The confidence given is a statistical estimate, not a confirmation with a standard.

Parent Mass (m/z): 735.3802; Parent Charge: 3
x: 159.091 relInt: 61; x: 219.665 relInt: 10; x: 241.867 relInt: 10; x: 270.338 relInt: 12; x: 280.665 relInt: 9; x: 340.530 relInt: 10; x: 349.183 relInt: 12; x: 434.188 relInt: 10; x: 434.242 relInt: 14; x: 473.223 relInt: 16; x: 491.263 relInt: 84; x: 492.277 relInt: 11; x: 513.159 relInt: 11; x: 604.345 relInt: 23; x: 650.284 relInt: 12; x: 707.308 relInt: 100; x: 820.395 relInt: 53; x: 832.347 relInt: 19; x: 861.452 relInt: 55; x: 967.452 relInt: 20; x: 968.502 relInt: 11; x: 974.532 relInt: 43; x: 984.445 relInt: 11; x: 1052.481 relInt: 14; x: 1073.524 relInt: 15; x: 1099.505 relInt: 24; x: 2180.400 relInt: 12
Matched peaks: 434.242 (y3+); 491.263 (y4+); 604.345 (y5+); 832.347 (b8+); 861.452 (y7+); 974.532 (y8+); 1099.505 (b11-H2O+)
Peptide: SPYSGPQDLATLLEQIGC(+71.04)LK, probability 0.40
Neutral mass: 2203.119 Da

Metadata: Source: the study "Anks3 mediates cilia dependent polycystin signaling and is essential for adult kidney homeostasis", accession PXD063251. Species: Mus musculus. Sample conditions: strain: Pkd1 flox/flox; Pax8rtTA; TetOCre; material: primary kidney cell culture; extract: anti-Anks3 immunoprecipitate, 75 kDa gel band. Enzyme: trypsin. The instrument in this experiment was Q Exactive Plus.